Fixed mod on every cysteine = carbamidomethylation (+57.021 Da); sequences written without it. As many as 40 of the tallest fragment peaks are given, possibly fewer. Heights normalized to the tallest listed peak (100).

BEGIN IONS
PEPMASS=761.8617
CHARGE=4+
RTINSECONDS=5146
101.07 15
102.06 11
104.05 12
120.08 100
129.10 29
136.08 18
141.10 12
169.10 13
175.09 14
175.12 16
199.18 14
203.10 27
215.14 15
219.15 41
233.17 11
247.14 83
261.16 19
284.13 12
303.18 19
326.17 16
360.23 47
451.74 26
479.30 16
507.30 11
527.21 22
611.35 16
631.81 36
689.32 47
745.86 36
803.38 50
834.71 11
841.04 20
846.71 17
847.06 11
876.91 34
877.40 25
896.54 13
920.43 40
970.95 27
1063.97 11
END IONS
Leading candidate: VFLFPADQDATSFDIDSTGDLRNSEQR, probability 0.99
Modifications: none
Chemical formula: C131H198N36O48
Theoretical neutral mass: 3043.4159 Da
Error: +0.6 ppm
Explained intensity: 76%
Cleavages seen: 14 of 26
Protein match: RAF-like serine/threonine-protein kinase PRAF (PRAF, A0A2R6XIK6)
Protein positions: 262-288
Measured neutral mass: 3043.418 Da
Interpreted peaks:
mz,ion
175.12,y1
303.18,y2
451.74,y7²⁺
631.81,y11²⁺
689.32,y12²⁺
745.86,y13²⁺
803.38,y14²⁺
876.91,y15²⁺
920.43,y16²⁺
970.95,y17²⁺
1063.97,y19²⁺
846.71,y23³⁺
247.14,b2
360.23,b3
507.30,b4
219.15,a2
479.30,a4
141.10,int PA-CO
169.10,int PA
233.17,int FL-CO
261.16,int FL
284.13,int PAD
527.21,int PADQD
101.07,Imm-Q
102.06,Imm-E
120.08,Imm-F

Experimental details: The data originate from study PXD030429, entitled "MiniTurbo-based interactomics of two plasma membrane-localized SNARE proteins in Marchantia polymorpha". Sampled organism(s): Marchantia polymorpha. enzyme=trypsin. Acquisition details: instrument Q Exactive, fragmentation HCD.